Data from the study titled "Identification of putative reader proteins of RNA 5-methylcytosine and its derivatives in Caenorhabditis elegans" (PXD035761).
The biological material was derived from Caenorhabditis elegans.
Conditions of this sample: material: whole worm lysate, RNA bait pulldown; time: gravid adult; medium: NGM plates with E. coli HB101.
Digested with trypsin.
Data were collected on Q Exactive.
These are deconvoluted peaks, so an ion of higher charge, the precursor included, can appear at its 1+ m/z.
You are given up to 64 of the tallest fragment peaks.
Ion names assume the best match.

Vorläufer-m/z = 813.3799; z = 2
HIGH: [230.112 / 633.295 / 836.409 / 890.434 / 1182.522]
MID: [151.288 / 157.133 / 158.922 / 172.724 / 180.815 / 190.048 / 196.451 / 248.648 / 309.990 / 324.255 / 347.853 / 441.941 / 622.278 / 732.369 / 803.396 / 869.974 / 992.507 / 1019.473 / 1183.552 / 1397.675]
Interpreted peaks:
230.112 b(2)
622.278 y(5)
836.409 y(7)
992.507 y(9)
First choice: TQEQM(+15.99)GVTISDC(+57.02)IK (prob. 90%)
PTMs: oxidation on M5 and carbamidomethylation on C12; Chemical formula: C65H112N18O26S2; Error: +1.0 ppm; Share of listed intensity explained: 20%; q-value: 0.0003; Taxon: Caenorhabditis elegans